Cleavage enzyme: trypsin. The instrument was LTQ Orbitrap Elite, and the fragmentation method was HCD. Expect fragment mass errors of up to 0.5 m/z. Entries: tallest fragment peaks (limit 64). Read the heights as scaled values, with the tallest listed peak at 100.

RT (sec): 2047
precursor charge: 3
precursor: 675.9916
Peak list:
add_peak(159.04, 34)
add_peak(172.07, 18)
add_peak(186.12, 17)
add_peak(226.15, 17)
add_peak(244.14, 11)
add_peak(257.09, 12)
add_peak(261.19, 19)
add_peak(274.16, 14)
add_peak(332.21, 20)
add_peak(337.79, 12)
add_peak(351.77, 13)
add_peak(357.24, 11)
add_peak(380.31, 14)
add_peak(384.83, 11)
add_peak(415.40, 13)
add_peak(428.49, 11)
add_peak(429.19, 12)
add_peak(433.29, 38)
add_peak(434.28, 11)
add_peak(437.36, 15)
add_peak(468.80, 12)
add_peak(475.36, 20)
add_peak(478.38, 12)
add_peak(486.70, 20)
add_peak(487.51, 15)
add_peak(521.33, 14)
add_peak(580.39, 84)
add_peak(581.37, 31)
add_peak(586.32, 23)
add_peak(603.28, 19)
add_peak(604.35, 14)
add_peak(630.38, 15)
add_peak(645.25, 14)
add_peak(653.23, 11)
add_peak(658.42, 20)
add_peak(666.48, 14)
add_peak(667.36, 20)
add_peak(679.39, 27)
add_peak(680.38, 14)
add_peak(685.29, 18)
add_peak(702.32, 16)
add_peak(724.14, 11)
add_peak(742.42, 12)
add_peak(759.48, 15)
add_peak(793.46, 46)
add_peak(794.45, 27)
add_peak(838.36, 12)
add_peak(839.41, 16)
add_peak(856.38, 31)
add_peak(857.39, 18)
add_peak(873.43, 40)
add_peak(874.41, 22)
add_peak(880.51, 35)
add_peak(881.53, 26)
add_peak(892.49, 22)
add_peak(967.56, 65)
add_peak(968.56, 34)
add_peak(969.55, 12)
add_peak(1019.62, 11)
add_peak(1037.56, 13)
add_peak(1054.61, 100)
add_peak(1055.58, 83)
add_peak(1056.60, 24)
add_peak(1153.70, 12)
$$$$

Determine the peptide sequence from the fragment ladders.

Neutral precursor mass: 2024.953 Da, from m/z 675.9916 at charge 3+.

y series from the C-terminal end, starting value H2O + H+ (19.018):
y2 261.19: +242.17 = a gap, perhaps E + L/I, or K/Q + N
y3 332.21: +71.02 = A
y4 433.29: +101.08 = T
y5 580.39: +147.10 = F
y6 679.39: +99.00 = V
y7 793.46: +114.07 = N
y8 880.51: +87.05 = S
y9 967.56: +87.05 = S
y10 1054.61: +87.05 = S
y11 1153.70: +99.09 = V
From the last y ion to the whole peptide (MH+): 872.26 = an unread stretch

b series, N-terminal end first, starting from the mass of a proton (1.007):
b2 274.16: +273.15 = a gap, perhaps S + W
b? 603.28: +329.12 = an unread stretch
b? 702.32: +99.04 = V
b? 759.48: +57.16 = G
b? 873.43: +113.95 = N

These steps get as far as {273.15}{329.12}VGNVSSSNVFTA{242.17}, leaving the gaps open.

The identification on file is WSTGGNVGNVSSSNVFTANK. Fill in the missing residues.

273.15: WS, 273.111 by calculation
329.12: TGGN, 329.134 by calculation
242.17: NK, 242.138 by calculation
Total: 2024.955 Da calculated, 2024.953 Da from the precursor.

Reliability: confident, 99%
Interpreted peaks: 1054.61 -> y10; 580.39 -> y5; 1055.58 -> y10 iso1; 967.56 -> y9; 793.46 -> y7; 873.43 -> b9; 433.29 -> y4; 880.51 -> y8; 968.56 -> y9 iso1; 159.04 -> immonium W; 581.37 -> y5 iso1; 856.38 -> b9-17; 679.39 -> y6; 794.45 -> y7 iso1; 874.41 -> b9 iso1; 486.70 -> b10(2+); 332.21 -> y3; 261.19 -> y2; 603.28 -> b6; 685.29 -> b7-17; 857.39 -> b9-17 iso1; 702.32 -> b7; 759.48 -> b8; 680.38 -> y6 iso1; 521.33 -> b11-18(2+); 274.16 -> b2; 1037.56 -> y10-17; 1153.70 -> y11; 724.14 -> b15(2+); 434.28 -> y4 iso1; 244.14 -> y2-17; 357.24 -> b3-18